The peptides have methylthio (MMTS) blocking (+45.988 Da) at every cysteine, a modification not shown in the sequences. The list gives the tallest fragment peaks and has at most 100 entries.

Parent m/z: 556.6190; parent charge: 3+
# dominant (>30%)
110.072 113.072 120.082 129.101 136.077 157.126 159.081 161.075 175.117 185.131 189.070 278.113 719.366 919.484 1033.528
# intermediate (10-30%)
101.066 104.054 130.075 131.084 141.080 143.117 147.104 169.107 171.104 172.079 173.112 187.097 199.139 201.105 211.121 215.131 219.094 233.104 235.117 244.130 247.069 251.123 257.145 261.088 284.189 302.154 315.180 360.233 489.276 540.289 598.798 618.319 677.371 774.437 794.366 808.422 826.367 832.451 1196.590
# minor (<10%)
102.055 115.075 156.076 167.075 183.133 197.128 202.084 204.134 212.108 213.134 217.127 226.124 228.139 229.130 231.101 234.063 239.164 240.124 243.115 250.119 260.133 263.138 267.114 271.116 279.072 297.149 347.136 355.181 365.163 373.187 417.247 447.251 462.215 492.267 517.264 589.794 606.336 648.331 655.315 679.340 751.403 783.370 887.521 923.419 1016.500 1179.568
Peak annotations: 136.077 imm. Y; 719.366 y6; 189.070 b2; 161.075 a2; 175.117 y1; 919.484 y8; 1033.528 y9; 104.054 imm. M; 302.154 b3; 832.451 y7; 1196.590 y10; 618.319 y5; 360.233 y3; 489.276 y4; 598.798 y10^2+; 373.187 b4; 1016.500 y9-17; 517.264 y9^2+; 102.055 imm. E; 1179.568 b11; 355.181 b4-18; 648.331 y11^2+; 589.794 y10-18^2+
ID: GMLAVYNSLTEEGKR - 0.99
Theoretical neutral mass: 1666.8349 Da
Precursor mass error: +0.2 ppm
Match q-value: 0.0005
Precursor neutral mass: 1666.835 Da

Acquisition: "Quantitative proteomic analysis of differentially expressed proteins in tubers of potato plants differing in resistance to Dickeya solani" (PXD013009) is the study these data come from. Source species: Solanum tuberosum. Sample conditions: material: tuber tissue. Protease for the digest: trypsin. Spectra were acquired on Q Exactive.